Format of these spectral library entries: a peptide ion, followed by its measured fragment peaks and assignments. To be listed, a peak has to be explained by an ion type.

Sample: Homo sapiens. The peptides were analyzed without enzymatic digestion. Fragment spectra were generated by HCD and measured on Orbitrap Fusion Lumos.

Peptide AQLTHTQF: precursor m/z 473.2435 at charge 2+
110.071 (13) (imm H)
120.081 (31) (imm F)
166.086 (31) (y1)
172.108 (8) (a2)
183.076 (64) (b2-NH3)
200.103 (100) (b2)
230.113 (15) (internal-TQ)
239.114 (29) (internal-TH)
276.134 (7) (y2-H2O)
277.119 (10) (y2-NH3)
334.187 (10) (internal-LTH-H2O)
340.161 (8) (internal-THT)
352.198 (24) (internal-LTH)
395.193 (11) (y3)
428.719 (12) (y7-H2O++)
453.245 (28) (internal-LTHT)
464.237 (9) (p-H2O++)
468.219 (7) (internal-THTQ)
514.241 (19) (y4-H2O)
532.251 (34) (y4)
615.288 (12) (y5-H2O)
633.299 (34) (y5)
652.340 (9) (b6)
728.373 (30) (y6-H2O)
746.383 (83) (y6)
780.400 (10) (b7)
857.415 (34) (y7-NH3)
Probability: 99%